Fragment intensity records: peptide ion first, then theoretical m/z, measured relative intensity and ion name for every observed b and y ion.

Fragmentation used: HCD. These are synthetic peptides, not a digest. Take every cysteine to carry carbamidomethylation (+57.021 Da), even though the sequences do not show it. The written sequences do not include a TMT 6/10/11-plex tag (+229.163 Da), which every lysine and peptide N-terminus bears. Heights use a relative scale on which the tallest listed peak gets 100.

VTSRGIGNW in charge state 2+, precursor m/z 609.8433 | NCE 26
507.798, 100 "b8++"
890.448, 52 "y8"
329.239, 46 "b1"
205.097, 29 "y1"
337.213, 26 "b4++"
673.419, 17 "b4"
422.266, 15 "b6++"
319.140, 12 "y2"
365.724, 11 "b5++"
376.162, 10 "y3"
450.777, 9 "b7++"
789.400, 8 "y7"
546.267, 7 "y5"
430.286, 6 "b2"
1014.589, 5 "b8"
900.546, 4 "b7"

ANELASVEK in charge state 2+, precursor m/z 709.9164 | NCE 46
544.293, 100 "b3"
301.207, 82 "b1"
376.276, 55 "y1"
415.250, 44 "b2"
657.377, 41 "b4"
505.318, 38 "y2"
728.414, 31 "b5"
815.446, 20 "b6"
691.419, 19 "y4"
604.387, 9 "y3"
762.456, 8 "y5"
875.540, 5 "y6"

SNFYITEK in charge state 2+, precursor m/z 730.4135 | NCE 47
431.245, 100 "b2"
578.314, 74 "b3"
317.202, 60 "b1"
376.276, 54 "y1"
741.377, 41 "b4"
606.366, 27 "y3"
505.318, 18 "y2"
719.450, 9 "y4"
854.461, 8 "b5"
882.513, 5 "y5"
955.509, 2 "b6"
1029.582, 1 "y6"

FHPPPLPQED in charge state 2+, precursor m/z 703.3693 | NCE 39
514.298, 100 "b2"
377.239, 38 "b1"
488.199, 26 "y4"
459.774, 16 "b6++"
918.540, 13 "b6"
611.350, 10 "b3"
795.388, 8 "y7"
892.441, 5 "y8"
134.045, 4 "y1"
391.146, 4 "y3"
572.329, 3 "b8++"
403.232, 2 "b5++"
708.403, 2 "b4"
508.300, 1 "b7++"
601.283, 1 "y5"
698.336, 1 "y6"